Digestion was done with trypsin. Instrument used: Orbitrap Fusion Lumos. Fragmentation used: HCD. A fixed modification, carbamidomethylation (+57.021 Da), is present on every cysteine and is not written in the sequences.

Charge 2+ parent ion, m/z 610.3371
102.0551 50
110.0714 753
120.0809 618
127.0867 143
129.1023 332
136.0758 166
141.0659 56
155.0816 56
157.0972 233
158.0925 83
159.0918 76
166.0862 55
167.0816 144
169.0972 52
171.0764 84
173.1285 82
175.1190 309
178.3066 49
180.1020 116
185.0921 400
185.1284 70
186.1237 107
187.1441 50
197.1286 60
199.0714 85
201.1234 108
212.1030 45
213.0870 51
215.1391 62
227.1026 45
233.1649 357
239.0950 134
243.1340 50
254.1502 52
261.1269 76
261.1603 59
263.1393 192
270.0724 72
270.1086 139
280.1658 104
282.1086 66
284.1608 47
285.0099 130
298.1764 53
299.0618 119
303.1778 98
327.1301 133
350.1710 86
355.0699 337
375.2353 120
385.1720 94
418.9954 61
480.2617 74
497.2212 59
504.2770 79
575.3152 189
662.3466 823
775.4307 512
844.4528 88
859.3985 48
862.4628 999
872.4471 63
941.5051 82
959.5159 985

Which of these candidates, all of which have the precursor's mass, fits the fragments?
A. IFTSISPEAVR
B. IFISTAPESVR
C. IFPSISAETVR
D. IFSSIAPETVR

Pick C, IFPSISAETVR. Matched ions (b and y): 4 for A, 4 for B, 10 for C and 6 for D.

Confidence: 0.99
Peak annotations: 175.1190: y1, 375.2353: y3, 504.2770: y4, 575.3152: y5, 662.3466: y6, 775.4307: y7, 862.4628: y8, 959.5159: y9, 480.2617: y9²⁺, 261.1603: b2, 158.0925: y1-NH3, 844.4528: y8-H2O, 941.5051: y9-H2O, 233.1649: a2, 157.0972: int. PS-CO, 167.0816: int. PS-H2O, 173.1285: int. SI-CO, 185.0921: int. PS, 201.1234: int. SI, 280.1658: int. PSI-H2O, 298.1764: int. PSI, 102.0551: imm. E, 120.0809: imm. F